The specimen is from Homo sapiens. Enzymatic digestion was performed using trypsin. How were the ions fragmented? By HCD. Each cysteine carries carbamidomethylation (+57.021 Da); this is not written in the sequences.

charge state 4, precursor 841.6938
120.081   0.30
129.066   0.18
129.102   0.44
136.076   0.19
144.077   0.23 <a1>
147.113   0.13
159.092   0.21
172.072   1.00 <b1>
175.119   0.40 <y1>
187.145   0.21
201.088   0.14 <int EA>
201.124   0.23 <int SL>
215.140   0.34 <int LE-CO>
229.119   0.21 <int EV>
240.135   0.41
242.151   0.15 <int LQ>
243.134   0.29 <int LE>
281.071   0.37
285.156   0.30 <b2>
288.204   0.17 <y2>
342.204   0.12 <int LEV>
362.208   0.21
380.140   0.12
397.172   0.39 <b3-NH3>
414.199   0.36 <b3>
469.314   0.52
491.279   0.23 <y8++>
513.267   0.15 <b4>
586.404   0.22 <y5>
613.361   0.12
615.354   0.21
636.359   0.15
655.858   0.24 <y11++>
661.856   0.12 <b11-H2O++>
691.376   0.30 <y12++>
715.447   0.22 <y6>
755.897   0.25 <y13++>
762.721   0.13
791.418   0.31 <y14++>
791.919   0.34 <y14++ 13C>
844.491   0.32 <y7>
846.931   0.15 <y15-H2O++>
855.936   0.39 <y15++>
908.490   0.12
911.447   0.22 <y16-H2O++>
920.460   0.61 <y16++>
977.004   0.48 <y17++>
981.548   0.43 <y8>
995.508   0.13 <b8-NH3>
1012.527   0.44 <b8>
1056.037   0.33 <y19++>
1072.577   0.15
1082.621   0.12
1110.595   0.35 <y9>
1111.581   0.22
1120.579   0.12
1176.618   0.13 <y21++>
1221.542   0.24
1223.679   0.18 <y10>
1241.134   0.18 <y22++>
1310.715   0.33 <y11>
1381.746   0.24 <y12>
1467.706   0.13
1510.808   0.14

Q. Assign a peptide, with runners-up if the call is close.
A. (carb)-QLEVEKLELQSALEEAEASLEHEEGKILR
Certainty: high, 99%

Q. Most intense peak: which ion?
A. Assignment for m/z 172.072: b1, i.e. the first residue (Q), charge 1+.

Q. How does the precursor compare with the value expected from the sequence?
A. Theory gives m/z 841.6874; the error is then +7.6 ppm.

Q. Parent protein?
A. Myosin-6 (MYH6, P13533), residues 1534 to 1562.